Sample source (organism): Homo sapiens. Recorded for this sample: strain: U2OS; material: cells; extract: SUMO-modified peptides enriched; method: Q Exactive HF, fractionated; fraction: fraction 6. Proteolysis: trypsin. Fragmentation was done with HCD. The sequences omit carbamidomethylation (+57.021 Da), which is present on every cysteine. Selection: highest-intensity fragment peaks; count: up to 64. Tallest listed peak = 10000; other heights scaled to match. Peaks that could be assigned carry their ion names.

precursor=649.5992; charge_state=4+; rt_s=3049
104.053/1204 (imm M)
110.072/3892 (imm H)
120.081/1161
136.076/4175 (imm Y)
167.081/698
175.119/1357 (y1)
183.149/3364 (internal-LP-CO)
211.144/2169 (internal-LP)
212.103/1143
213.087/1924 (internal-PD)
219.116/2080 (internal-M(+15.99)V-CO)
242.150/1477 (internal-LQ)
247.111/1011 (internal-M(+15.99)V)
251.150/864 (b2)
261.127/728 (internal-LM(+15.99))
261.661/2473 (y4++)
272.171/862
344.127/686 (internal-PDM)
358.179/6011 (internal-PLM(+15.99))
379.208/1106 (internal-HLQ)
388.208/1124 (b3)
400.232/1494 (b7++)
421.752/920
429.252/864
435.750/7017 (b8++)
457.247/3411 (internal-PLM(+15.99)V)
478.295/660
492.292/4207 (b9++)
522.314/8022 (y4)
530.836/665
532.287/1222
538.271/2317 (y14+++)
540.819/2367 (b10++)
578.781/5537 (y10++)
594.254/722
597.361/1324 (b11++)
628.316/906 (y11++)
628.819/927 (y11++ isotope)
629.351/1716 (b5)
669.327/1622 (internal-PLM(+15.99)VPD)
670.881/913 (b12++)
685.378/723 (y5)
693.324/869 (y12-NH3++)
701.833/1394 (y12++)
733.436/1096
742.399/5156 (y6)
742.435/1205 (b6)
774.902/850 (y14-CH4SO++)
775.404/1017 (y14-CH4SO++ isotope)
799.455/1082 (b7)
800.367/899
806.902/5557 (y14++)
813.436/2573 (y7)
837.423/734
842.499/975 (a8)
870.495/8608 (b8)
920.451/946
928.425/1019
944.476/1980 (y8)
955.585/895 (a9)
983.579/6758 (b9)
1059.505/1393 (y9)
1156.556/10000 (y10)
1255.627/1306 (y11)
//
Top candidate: LHHLQLGALPLM(+15.99)VPDMAGYPHIR 0.99
Calculated monoisotopic mass: 2594.3614 Da; Matched intensity: 91%; Neutral mass: 2594.368 Da